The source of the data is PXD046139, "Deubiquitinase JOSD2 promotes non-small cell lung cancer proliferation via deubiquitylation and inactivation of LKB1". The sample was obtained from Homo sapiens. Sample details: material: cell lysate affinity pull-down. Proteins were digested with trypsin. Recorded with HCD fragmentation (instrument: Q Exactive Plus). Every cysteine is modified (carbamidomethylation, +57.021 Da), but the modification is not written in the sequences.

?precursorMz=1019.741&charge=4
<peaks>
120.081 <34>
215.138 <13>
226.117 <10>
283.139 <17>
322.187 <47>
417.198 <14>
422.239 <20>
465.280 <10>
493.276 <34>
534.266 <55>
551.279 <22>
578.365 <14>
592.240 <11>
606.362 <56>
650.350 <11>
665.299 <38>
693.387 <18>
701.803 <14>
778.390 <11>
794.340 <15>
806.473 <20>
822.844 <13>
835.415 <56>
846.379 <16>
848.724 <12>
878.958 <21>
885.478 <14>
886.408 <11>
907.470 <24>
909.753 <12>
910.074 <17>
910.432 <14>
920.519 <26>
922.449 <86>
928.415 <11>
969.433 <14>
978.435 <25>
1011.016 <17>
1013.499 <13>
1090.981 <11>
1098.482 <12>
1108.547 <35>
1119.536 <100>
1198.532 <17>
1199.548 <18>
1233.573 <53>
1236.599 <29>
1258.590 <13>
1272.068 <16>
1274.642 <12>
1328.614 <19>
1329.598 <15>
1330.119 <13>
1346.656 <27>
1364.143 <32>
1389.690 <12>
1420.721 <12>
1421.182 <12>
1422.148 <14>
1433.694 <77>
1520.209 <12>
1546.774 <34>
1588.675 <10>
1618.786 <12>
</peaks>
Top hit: YTPQHMHCGAAFWGPITPQGTGFLAIQSVSGIMPDFR (fairly confident)
Modifications: only the fixed ones | Formula: C185H271N49O50S3 | Calculated mass: 4074.9332 Da | Backbone bonds with an ion: 17 of 36 | Organism: Homo sapiens | Measured neutral mass: 4074.935 Da | Order taken from the database: Y1-A10, A11-W13, P15-T17, P18-Q19, G20-G22, S28-V29, P34-D35, F36-R37
Fragment assignments:
322.187,y2
534.266,y4
665.299,y5
778.390,y6
835.415,y7
922.449,y8
1108.547,y10
1236.599,y11
1420.721,y13
592.240,b10²⁺
794.340,b13²⁺
822.844,b14²⁺
978.435,b17²⁺
1090.981,b19²⁺
1198.532,b22²⁺
1272.068,b23²⁺
1328.614,b24²⁺
1364.143,b25²⁺
909.753,b25³⁺
969.433,b17-H2O²⁺
283.139,internal PQG
120.081,immonium F